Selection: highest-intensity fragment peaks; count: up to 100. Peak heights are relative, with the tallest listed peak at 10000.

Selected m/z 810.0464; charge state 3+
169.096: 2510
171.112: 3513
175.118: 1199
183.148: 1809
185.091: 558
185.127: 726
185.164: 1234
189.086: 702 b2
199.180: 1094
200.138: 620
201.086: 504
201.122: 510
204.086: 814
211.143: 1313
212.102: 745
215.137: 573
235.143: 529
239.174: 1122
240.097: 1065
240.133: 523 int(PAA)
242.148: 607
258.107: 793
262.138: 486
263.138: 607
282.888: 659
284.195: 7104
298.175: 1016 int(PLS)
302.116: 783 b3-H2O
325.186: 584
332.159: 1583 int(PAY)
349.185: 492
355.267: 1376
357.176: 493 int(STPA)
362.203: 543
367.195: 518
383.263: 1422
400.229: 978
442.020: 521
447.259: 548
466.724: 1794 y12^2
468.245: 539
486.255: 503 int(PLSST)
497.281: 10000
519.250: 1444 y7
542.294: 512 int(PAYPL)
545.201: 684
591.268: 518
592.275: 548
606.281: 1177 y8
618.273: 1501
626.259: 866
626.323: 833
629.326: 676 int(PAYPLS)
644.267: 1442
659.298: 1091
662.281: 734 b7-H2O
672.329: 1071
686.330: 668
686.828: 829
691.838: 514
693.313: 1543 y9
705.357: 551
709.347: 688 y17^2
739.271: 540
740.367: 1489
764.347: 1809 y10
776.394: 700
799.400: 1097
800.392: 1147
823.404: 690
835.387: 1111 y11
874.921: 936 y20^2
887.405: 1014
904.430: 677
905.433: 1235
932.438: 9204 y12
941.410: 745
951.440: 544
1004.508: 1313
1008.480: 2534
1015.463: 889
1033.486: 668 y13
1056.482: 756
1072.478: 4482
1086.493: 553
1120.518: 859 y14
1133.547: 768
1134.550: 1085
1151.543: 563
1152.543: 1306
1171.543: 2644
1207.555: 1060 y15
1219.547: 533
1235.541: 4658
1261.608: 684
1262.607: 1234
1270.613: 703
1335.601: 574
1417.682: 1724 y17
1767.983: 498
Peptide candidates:
#1 STMSSSVPAYPLSSTPAASSGGSGGGK, 90%
Modified residues: none
Elemental formula: C100H162N28O40S
Precursor mass error: -2.1 ppm
Share of listed intensity explained: 25%
Cleavages seen: 12 of 26
From protein: Nuclear pore complex protein Nup153 (ptdss1b, A0A671U210)
Position in protein: 435-461
Species: Sparus aurata
Measured neutral mass: 2427.117 Da

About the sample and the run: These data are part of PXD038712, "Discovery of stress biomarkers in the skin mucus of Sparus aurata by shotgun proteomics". Species sampled: Sparus aurata. Conditions of this sample: material: skin mucus; treatment: hypoxia. Proteins were subjected to digestion with trypsin. Recorded on Q Exactive.